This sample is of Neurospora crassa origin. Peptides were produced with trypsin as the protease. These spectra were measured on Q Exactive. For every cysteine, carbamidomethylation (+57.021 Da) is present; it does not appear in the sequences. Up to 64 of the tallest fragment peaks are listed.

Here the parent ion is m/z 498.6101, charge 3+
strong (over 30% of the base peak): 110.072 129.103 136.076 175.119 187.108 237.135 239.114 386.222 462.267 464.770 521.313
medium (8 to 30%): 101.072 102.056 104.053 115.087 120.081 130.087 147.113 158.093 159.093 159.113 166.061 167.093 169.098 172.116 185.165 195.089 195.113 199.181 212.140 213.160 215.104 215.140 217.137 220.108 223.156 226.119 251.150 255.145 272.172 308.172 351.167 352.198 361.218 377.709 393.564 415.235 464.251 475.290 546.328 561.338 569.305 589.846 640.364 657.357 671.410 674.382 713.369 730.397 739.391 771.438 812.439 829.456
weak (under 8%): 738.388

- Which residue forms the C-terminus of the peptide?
  Arginine, i.e. R.

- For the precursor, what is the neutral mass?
  1492.808 Da; that is (m/z − 1.00728) times 3.

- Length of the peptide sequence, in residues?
  Residues: 13.

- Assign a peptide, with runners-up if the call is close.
  DVTHLVVSSQRPR, high, 99%

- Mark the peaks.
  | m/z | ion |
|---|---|
| 101.072 | immonium Q |
| 110.072 | immonium H |
| 158.093 | y1-NH3 |
| 175.119 | y1 |
| 185.165 | LV-CO internal |
| 187.108 | a2 |
| 213.160 | LV internal |
| 215.104 | b2 |
| 223.156 | HL-CO internal |
| 239.114 | TH internal |
| 251.150 | HL internal |
| 255.145 | y2-NH3 |
| 272.172 | y2 |
| 352.198 | THL internal |
| 393.564 | y10+++ |
| 415.235 | y7++ |
| 464.770 | y8++ |
| 521.313 | y9++ |
| 589.846 | y10++ |
| 640.364 | y11++ |
| 713.369 | y6-NH3 |
| 730.397 | y6 |
| 812.439 | y7-NH3 |
| 829.456 | y7 |